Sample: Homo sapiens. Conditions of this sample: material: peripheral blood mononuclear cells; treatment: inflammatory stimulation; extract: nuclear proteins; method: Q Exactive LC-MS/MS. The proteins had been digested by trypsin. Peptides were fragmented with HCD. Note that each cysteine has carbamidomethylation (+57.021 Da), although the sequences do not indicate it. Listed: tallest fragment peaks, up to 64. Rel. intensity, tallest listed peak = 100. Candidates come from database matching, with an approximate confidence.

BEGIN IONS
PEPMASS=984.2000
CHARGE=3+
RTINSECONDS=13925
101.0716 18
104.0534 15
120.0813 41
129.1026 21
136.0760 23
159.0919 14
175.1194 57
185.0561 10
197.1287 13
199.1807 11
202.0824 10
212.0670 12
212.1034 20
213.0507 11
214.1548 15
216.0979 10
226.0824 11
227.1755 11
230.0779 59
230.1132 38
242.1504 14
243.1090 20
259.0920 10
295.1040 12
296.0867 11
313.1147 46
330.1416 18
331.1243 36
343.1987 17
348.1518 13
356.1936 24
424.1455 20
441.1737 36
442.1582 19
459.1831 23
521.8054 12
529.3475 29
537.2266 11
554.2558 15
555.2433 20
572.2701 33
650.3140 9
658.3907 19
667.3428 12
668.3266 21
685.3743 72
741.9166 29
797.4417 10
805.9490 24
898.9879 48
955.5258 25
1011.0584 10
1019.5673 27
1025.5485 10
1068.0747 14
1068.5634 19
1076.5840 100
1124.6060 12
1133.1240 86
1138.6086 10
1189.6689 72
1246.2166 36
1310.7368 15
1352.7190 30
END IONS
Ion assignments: 175.1194 is y1 +R; 529.3475 is y5; 658.3907 is y6 +E; 521.8054 is y9(2+) +RVE; 685.3743 is y12(2+) +PTE; 741.9166 is y13(2+) +L; 805.9490 is y14(2+) +Q; 898.9879 is y15(2+) +W; 955.5258 is y16(2+) +L; 1019.5673 is y17(2+) +Q; 1076.5840 is y18(2+) +N; 1133.1240 is y19(2+) +I; 1189.6689 is y20(2+) +L; 1246.2166 is y21(2+) +L; 230.0779 is b2 +DN; 331.1243 is b3 +T; 459.1831 is b4 +Q; 572.2701 is b5 +L; 1352.7190 is b23(2+); 797.4417 is y14-17(2+); 1011.0584 is y17-17(2+); 1068.0747 is y18-17(2+); 1124.6060 is y19-17(2+); 212.0670 is b2-18; 213.0507 is b2-17; 313.1147 is b3-18; 441.1737 is b4-18; 442.1582 is b4-17; 554.2558 is b5-18; 555.2433 is b5-17; 667.3428 is b6-18; 668.3266 is b6-17; 202.0824 is a2; 199.1807 is internal LL-28; 212.1034 is internal TQ-18; 214.1548 is internal QL-28; 216.0979 is internal NT; 227.1755 is internal LL; 230.1132 is internal TQ; 242.1504 is internal QL; 243.1090 is internal NQ; 259.0920 is internal EE; 343.1987 is internal TQL; 356.1936 is internal INQ; 101.0716 is imm. Q; 159.0919 is imm. W
Proposed sequence: DNTQLLINQLWQLPTERVEEAIVAR via the M+1 peak 0.90
Mods: none | Chemical formula: C130H213N37O41 | Calculated mass: 2948.5720 Da | Intensity explained: 82% | Backbone bonds with an ion: 17 of 24 | Protein match: Ribosome biogenesis regulatory protein homolog (RRS1, Q15050) | Protein's organism: Homo sapiens | Neutral mass: 2949.578 Da (M+1 peak) | Order not shown by the fragments: D1-N2, P14-E16, R17-E19, A21-V23